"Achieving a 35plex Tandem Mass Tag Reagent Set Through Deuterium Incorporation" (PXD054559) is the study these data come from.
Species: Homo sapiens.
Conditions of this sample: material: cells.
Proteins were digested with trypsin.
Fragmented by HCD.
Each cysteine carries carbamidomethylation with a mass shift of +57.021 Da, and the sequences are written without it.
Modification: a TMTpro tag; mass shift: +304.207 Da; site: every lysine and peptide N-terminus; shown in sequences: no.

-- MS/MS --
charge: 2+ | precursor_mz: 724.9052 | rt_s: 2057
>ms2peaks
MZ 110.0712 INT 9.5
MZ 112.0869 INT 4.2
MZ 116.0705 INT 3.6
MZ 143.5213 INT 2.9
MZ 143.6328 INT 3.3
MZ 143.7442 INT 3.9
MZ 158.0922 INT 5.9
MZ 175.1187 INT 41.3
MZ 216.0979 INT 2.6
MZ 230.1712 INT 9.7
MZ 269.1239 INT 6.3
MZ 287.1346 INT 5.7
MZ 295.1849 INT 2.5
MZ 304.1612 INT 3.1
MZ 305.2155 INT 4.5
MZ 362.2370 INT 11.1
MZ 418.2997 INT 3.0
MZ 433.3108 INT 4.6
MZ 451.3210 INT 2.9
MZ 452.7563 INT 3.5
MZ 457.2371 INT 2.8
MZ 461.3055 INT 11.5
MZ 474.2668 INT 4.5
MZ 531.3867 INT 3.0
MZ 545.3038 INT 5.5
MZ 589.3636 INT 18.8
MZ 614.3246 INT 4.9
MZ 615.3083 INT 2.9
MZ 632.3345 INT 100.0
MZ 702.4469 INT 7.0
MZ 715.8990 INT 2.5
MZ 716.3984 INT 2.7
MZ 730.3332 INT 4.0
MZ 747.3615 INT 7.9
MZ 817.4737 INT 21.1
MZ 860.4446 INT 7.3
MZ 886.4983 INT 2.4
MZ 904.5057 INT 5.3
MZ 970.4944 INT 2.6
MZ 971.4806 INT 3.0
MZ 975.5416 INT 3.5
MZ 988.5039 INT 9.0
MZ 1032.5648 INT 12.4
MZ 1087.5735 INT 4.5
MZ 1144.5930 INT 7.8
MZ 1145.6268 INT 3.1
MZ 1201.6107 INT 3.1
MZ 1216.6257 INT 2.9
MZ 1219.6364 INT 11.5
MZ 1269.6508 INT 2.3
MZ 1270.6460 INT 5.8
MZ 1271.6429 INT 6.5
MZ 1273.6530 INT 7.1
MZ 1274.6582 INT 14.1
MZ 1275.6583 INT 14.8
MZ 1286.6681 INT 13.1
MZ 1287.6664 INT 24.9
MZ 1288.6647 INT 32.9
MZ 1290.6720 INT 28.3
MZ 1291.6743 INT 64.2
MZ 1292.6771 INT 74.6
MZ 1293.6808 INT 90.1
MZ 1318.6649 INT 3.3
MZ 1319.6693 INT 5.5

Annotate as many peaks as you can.
- y1+ +R, 175.1187
- y2+ +E, 304.1612
- y4+ +GL, 474.2668
- y5+ +A, 545.3038
- y6+ +S, 632.3345
- y7+ +D, 747.3615
- y8+ +L, 860.4446
- y9+ +Q, 988.5039
- y10+ +V, 1087.5735
- b1+ +G, 362.2370
- b2+ +V, 461.3055
- b3+ +Q, 589.3636
- b4+ +L, 702.4469
- b5+ +D, 817.4737
- b6+ +S, 904.5057
- b7+ +A, 975.5416
- b8+ +G, 1032.5648
- y1-NH3+, 158.0922
- y2-NH3+, 287.1346
- y4-NH3+, 457.2371
- y6-H2O+, 614.3246
- y6-NH3+, 615.3083
- y7-NH3+, 730.3332
- y9-H2O+, 970.4944
- y9-NH3+, 971.4806
- b6-H2O+, 886.4983
- a2+, 433.3108
- p-H2O++, 715.8990
- p-NH3++, 716.3984
- int SAG, 216.0979
- Imm-R-NH3, 112.0869
- tag ion, 305.2155

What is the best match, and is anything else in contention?
#1 GVQLDSAGLER (0.99)

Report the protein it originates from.
Alanine--tRNA ligase, mitochondrial (AARS2, Q5JTZ9), residues 461 to 471.

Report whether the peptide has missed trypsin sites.
Zero.